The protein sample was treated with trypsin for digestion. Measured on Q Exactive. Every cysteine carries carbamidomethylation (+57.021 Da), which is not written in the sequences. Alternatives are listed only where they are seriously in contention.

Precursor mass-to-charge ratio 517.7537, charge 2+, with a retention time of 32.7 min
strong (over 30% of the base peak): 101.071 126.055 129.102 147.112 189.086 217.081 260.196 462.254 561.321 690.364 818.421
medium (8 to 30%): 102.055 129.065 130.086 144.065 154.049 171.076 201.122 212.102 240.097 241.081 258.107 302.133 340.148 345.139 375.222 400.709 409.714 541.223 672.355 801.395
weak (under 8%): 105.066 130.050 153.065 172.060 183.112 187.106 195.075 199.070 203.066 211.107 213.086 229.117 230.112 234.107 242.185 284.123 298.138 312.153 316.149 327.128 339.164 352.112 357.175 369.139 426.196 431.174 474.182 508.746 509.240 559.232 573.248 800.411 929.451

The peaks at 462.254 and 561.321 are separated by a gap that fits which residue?
The residue mass of valine (V) is 99.068, which matches the gap of 99.067.

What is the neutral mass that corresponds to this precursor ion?
With 1.00728 as the proton mass, (m/z − 1.00728) × 2 = 1033.493 Da.

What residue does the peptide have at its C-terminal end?
K, lysine.

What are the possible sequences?
SEQEVSDLK
How sure: confident

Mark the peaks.
- y1 +K, 147.112
- y2 +L, 260.196
- y3 +D, 375.222
- y4 +S, 462.254
- y5 +V, 561.321
- y6 +E, 690.364
- y7 +Q, 818.421
- y7²⁺, 409.714
- b2 +SE, 217.081
- b3 +Q, 345.139
- b4 +E, 474.182
- b5 +V, 573.248
- y1-H2O, 129.102
- y1-NH3, 130.086
- y2-H2O, 242.185
- y6-H2O, 672.355
- y7-H2O, 800.411
- y7-NH3, 801.395
- y7-H2O²⁺, 400.709
- y8-H2O, 929.451
- b2-H2O, 199.070
- b3-H2O, 327.128
- a2, 189.086
- precursor-H2O²⁺, 508.746
- precursor-NH3²⁺, 509.240
- internal-VS, 187.106
- internal-EV-CO, 201.122
- internal-SD, 203.066
- internal-EV-H2O, 211.107
- internal-EV, 229.117
- internal-EQ-CO, 230.112
- internal-EQ-H2O, 240.097
- internal-EQ, 258.107
- internal-VSD-H2O, 284.123
- internal-EVS-H2O, 298.138
- internal-VSD, 302.133
- internal-EVS, 316.149
- internal-QEV-H2O, 339.164
- internal-QEV, 357.175
- internal-EVSD, 431.174
- immonium Q, 101.071
- immonium E, 102.055

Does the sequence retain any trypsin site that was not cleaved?
No missed sites.

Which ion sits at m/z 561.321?
The ion y5 accounts for m/z 561.321: the last 5 residues (VSDLK), charge 1+.

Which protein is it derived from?
BMA-MYO-3 (Bma-myo-3, A0A1P6BIP7), residues 957 to 965.

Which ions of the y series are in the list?
y1, y2, y3, y4, y5, y6 and y7.